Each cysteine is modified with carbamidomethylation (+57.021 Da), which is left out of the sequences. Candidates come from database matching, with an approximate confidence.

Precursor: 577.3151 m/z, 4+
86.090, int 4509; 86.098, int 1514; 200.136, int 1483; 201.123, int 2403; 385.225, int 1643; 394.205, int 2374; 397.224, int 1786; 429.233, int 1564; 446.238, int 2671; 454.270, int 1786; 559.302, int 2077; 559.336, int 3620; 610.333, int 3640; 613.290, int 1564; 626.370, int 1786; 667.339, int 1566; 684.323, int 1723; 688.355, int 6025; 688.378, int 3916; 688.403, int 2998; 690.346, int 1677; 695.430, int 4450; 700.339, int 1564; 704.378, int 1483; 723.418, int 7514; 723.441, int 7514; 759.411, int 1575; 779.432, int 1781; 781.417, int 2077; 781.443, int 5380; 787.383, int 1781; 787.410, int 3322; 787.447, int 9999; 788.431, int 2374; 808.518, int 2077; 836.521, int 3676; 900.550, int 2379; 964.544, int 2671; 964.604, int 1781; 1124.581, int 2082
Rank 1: RPGLEGLLAGVDNNLVELEAAR
Confidence: 0.90
PTMs: none
Calculated mass: 2305.2390 Da
Precursor mass error: -3.3 ppm
Intensity explained: 22%
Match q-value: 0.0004
From protein: E3 ubiquitin-protein ligase TRIM56 (TRIM56, Q9BRZ2)
Precursor neutral mass: 2305.231 Da
Order not shown by the fragments: R1-G6, L8-A9, V11-V16, E17-L18, E19-R22
Peaks accounted for: 86.098 [immonium L/I], 446.238 [y(4)], 454.270 [b(9) 2+], 610.333 [b(6)], 688.355 [y(6)], 723.418 [b(7)], 964.544 [b(10)]

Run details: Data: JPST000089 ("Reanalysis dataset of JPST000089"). Origin (species): Homo sapiens. Recorded for this sample: strain: TIG-120; material: dermal fibroblast cells. Protein cleavage by trypsin. The instrument used was TripleTOF 5600.